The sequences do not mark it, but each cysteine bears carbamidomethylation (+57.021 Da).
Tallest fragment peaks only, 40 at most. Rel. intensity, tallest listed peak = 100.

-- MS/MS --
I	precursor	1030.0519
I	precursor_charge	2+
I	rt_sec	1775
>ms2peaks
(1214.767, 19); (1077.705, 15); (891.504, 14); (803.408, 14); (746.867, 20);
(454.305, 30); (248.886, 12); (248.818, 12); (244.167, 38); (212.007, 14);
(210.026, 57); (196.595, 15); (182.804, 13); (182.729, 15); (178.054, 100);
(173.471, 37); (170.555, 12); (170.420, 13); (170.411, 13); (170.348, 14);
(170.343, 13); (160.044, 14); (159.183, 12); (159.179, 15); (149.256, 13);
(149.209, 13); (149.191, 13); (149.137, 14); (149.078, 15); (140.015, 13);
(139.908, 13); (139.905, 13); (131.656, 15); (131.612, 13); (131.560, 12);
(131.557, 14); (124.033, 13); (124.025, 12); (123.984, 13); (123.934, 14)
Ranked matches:
1. YNHDDSIHGILVQLPLPK: fairly high
Cleavages seen: 6 of 17 | Measured neutral mass: 2058.089 Da | Order taken from the database: Y1-N2, H3-I7, G9-Q13, P15-L16, P17-K18
Marked peaks: y_2 244.167 | y_4 454.305 | b_13++ 746.867 | y_11 1214.767 | y_10 1077.705 | y_16++ 891.504 | b_14++ 803.408

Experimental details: Sample source (organism): Candidatus Kuenenia stuttgartensis. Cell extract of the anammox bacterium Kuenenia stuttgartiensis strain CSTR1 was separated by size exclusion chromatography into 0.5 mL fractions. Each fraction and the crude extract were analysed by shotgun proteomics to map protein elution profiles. Sample conditions: run type: fraction series; strain: CSTR1; material: cell extract; extract: size exclusion fraction F18 (0.5 mL); fraction: F18. Proteolytic enzyme: trypsin. Fragmentation by HCD; spectra measured on Orbitrap Fusion.